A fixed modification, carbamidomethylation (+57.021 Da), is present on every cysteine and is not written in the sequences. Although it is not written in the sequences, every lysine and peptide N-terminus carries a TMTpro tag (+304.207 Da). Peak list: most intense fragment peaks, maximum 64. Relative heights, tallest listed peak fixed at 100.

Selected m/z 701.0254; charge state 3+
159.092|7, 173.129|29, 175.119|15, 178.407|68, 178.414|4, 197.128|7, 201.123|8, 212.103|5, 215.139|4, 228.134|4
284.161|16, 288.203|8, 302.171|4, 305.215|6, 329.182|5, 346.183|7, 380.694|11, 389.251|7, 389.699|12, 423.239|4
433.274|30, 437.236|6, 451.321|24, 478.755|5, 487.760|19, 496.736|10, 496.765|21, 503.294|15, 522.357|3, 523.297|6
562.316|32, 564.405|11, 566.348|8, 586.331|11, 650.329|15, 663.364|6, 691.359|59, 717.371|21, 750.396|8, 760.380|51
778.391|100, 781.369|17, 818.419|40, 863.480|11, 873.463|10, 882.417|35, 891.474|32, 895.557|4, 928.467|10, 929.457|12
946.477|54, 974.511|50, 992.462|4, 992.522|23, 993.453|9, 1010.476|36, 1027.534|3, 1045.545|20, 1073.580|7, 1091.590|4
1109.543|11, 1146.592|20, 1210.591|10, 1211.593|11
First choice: QEESITVQTMM[Oxidation]NTLR
Match confidence: 0.95
Mods: oxidation on M11
Calculated monoisotopic mass: 2100.0516 Da
Precursor mass error: +1.3 ppm
Share of listed intensity explained: 78%
Bonds covered: 14 of 14
From protein: Secernin-1 (SCRN1, Q12765)
Organism: Homo sapiens
Observed mass: 2100.054 Da
Order not shown by the fragments: none
What each peak is:
mz,ion
173.129,internal-SI-CO
175.119,y(1)
197.128,internal-IT-H2O
201.123,internal-SI
215.139,internal-IT
228.134,internal-VQ
284.161,internal-SIT-H2O
288.203,y(2)
302.171,internal-SIT
305.215,tag ion
329.182,internal-TVQ
389.251,y(3)
433.274,b(1)
496.736,y(8)-H2O²⁺
503.294,y(4)
562.316,b(2)
586.331,y(5)-CH4SO
650.329,y(5)
663.364,a(3)
691.359,b(3)
717.371,y(6)-CH4SO
750.396,a(4)
760.380,b(4)-H2O
778.391,b(4)
781.369,y(6)
818.419,y(7)-CH4SO
863.480,a(5)
873.463,b(5)-H2O
882.417,y(7)
891.474,b(5)
946.477,y(8)-CH4SO
974.511,b(6)-H2O
992.462,y(8)-H2O
992.522,b(6)
993.453,y(8)-NH3
1010.476,y(8)
1045.545,y(9)-CH4SO
1073.580,b(7)-H2O
1091.590,b(7)
1109.543,y(9)
1146.592,y(10)-CH4SO
1210.591,y(10)
1211.593,y(10) isotope

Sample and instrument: Sample source (organism): Homo sapiens. Recorded for this sample: strain: HCT116; material: cell lysate; extract: soluble fraction after 48-58 °C heat gradient; multiplexed treatments: water control, O-acetyl-ADP-ribose, ADP-ribose, nicotinamide, NAD, AMP (1 mM each). Protease for the digest: trypsin. Instrument and fragmentation method: Orbitrap Fusion Lumos, HCD.